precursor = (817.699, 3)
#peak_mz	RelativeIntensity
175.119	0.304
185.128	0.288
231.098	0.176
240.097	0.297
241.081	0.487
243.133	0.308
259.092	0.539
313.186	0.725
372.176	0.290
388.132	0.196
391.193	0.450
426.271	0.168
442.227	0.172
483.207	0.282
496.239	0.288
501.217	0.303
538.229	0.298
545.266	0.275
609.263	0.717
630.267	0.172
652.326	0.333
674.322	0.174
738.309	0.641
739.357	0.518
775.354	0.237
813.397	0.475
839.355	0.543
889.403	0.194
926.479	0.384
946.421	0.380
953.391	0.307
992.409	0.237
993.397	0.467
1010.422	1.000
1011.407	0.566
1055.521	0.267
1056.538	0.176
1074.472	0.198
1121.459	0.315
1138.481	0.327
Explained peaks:
* 175.12 = y1 +R
* 391.19 = y3 +SE
* 538.23 = y4 +M[Oxidation]
* 609.26 = y5 +A
* 738.31 = y6 +E
* 839.36 = y7 +T
* 953.39 = y8 +N
* 1010.42 = y9 +G
* 1138.48 = y10 +Q
* 185.13 = b2 +IA
* 313.19 = b3 +Q
* 426.27 = b4 +L
* 813.40 = b7 +EEE
* 926.48 = b8 +L
* 1055.52 = b9 +E
* 545.27 = y5-64
* 775.35 = y7-64
* 889.40 = y8-64
* 946.42 = y9-64
* 992.41 = y9-18
* 993.40 = y9-17
* 1074.47 = y10-64
* 1121.46 = y10-17
* 231.10 = int TE
* 241.08 = int EE-18
* 243.13 = int LE
* 259.09 = int EE
* 372.18 = int LEE
* 388.13 = int EEE
* 442.23 = int AQLE
* 501.22 = int LEEE
Proposed sequence: IAQLEEELEEEQGNTEAM[Oxidation]SER (0.99)
PTMs: oxidation on M18; Theoretical neutral mass: 2450.0755 Da; Share of listed intensity explained: 81%; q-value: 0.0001; Stretches of unproven order: I1-A2, S19-E20

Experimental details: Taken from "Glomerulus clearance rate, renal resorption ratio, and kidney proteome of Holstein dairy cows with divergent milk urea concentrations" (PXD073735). Material from Bos taurus was analysed. Sample conditions: strain: German Holstein; material: kidney cortex and medulla; medium: total mixed ration, 15% crude protein. Proteins were proteolysed with trypsin. Which instrument? Q Exactive HF.